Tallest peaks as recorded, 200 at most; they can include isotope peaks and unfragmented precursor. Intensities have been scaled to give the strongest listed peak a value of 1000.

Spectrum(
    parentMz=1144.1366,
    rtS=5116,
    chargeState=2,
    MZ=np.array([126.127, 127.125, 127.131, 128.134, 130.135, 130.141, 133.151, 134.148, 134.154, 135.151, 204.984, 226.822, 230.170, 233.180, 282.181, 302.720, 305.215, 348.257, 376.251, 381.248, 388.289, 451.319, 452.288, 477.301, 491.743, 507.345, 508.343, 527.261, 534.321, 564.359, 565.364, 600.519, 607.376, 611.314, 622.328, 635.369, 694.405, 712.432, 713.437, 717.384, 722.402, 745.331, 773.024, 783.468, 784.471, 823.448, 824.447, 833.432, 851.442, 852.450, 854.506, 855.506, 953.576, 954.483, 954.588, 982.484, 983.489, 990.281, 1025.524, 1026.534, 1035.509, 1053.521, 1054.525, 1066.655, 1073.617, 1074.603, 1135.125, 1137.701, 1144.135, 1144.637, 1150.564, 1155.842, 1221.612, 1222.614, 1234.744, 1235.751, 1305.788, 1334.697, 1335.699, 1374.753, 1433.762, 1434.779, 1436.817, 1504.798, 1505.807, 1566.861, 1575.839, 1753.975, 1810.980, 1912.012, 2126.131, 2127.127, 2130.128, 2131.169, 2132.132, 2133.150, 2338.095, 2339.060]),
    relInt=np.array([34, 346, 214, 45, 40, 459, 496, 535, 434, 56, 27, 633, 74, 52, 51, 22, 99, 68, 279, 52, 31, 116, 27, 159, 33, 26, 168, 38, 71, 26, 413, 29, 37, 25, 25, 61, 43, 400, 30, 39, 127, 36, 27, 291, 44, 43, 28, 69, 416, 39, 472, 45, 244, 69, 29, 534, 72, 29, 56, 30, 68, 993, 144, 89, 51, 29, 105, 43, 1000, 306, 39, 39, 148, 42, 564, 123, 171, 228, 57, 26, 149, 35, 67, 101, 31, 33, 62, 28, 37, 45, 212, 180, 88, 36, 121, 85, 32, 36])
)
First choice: (+304.21)-ATGTSEMAPALVAAFGGK(+304.21) (99%)
Precursor mass error: +2.1 ppm
Matched intensity: 84%
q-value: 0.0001
Measured neutral mass: 2286.259 Da
Order not shown by the fragments: none
Ions assigned: 1144.135 is precursor²⁺, 1053.521 is b8, 1234.744 is y10, 134.148 is reporter ion, 982.484 is b7, 133.151 is reporter ion, 854.506 is y6, 130.141 is reporter ion, 134.154 is reporter ion, 851.442 is b6, 565.364 is y3, 712.432 is y4, 127.125 is reporter ion, 1144.637 is precursor²⁺ isotope, 783.468 is y5, 376.251 is b1, 953.576 is y7, 1334.697 is b11, 127.131 is reporter ion, 1305.788 is y11, 508.343 is y2, 477.301 is b2, 1433.762 is b12, 1221.612 is b10, 1054.525 is b8 isotope, 722.402 is b5, 1235.751 is y10 isotope, 451.319 is y1, 1135.125 is precursor-H2O²⁺, 1504.798 is b13, 305.215 is cleaved tag, 1066.655 is y8, 983.489 is b7 isotope, 534.321 is b3, 833.432 is b6-H2O, 954.483 is a7, 348.257 is a1, 1035.509 is b8-H2O, 1436.817 is y12, 1575.839 is b14, 635.369 is b4, 1335.699 is b11 isotope, 135.151 is reporter ion, 1025.524 is a8, 381.248 is internal PALV, 282.181 is internal PAL, 855.506 is y6 isotope, 1912.012 is y17, 128.134 is reporter ion, 784.471 is y5 isotope, 1137.701 is y9, 823.448 is a6, 694.405 is a5, 1222.614 is b10 isotope, 130.135 is reporter ion, 852.450 is b6 isotope, 1150.564 is b9, 607.376 is a4, 1810.980 is y16, 126.127 is reporter ion, 1505.807 is b13 isotope, 1026.534 is a8 isotope, 713.437 is y4 isotope, 824.447 is a6 isotope, 452.288 is internal PALVA

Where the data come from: Proteins were digested with trypsin. The data come from Orbitrap Fusion Lumos.